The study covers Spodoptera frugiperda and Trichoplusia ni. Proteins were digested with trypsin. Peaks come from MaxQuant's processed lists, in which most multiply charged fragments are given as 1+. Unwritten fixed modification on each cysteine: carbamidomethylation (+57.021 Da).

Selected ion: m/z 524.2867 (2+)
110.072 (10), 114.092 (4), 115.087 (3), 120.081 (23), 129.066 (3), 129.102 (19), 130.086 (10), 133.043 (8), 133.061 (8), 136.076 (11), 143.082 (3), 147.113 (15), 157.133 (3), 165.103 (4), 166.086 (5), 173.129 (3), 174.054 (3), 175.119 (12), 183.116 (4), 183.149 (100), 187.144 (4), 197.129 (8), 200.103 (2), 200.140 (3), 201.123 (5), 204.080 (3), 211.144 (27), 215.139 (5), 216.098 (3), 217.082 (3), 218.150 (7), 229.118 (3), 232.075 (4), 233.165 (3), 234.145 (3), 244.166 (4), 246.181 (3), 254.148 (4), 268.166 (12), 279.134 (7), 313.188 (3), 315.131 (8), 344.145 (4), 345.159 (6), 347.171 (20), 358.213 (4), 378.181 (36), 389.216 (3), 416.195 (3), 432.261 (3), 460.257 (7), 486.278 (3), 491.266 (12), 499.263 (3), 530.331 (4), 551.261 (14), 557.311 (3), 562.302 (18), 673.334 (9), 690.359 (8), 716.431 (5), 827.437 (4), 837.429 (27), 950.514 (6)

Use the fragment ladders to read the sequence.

Precursor at m/z 524.2867 and 2+, hence neutral mass 1046.559 Da.

Take water plus a proton (19.018) as the start and read the y series from the C-terminus:
y1 147.113: +128.095 = K
y2 218.150: +71.037 = A
y3 378.181: +160.031 = C(+57.02)
y4 491.266: +113.085 = L/I
y5 562.302: +71.036 = A
y6 690.359: +128.057 = Q
y7 837.429: +147.070 = F
y8 950.514: +113.085 = L/I
From the last y ion up to MH+: 97.05 = P

b ions in order from the N-terminus, measured from a proton (1.007):
b2 211.144: +210.137 = a gap consistent with L/I + P
b3 358.213: +147.069 = F
b5 557.311: +199.098 = a gap consistent with A + Q

The matching sequence is PIFQAICAK, which has a calculated mass of 1046.558 Da. Telling L from I takes more than these masses.

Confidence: 99%
Identified fragments: 183.149 [a_2]; 378.181 [y_3]; 837.429 [y_7]; 211.144 [b_2]; 120.081 [imm. F]; 347.171 [int. FQA]; 129.102 [y_1-H2O]; 562.302 [y_5]; 147.113 [y_1]; 491.266 [y_4]; 130.086 [y_1-NH3]; 673.334 [y_6-NH3]; 133.043 [imm. C(cam)]; 690.359 [y_6]; 218.150 [y_2]; 460.257 [int. IFQA]; 345.159 [int. AIC]; 950.514 [y_8]; 201.123 [y_2-NH3]; 358.213 [b_3]; 232.075 [int. CA]; 557.311 [b_5]; 313.188 [int. QAI]; 416.195 [int. AICA]; 200.140 [y_2-H2O]; 204.080 [int. CA-CO]; 389.216 [int. IFQ]; 200.103 [int. QA]